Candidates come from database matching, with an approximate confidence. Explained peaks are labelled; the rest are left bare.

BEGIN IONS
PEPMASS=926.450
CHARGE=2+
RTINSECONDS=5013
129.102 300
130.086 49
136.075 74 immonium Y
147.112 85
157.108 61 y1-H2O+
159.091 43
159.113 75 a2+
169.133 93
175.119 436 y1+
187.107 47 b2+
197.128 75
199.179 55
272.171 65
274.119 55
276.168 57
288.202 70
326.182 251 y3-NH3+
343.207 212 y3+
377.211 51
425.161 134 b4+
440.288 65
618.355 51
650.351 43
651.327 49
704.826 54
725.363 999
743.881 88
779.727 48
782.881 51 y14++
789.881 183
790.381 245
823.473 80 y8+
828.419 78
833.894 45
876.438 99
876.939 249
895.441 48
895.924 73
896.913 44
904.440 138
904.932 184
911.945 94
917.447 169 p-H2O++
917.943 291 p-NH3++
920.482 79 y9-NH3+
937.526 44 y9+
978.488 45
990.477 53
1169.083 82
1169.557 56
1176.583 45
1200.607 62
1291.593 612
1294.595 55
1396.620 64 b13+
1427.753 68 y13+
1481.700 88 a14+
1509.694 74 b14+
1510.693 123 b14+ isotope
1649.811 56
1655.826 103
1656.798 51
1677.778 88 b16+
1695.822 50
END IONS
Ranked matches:
1) SVTDYAQQNPAAQIPAR and a sodium ion in place of a proton (+21.982 Da), position not fixed by the fragments: 65%
2) SVTDYAQQNPAAQLPAR + a sodium ion in place of a proton (+21.982 Da) (site open): 20%
Measured neutral mass: 1850.885 Da

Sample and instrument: The study covers Homo sapiens and Mus musculus. Protein cleavage by trypsin. The experiment used Q Exactive as its mass spectrometer.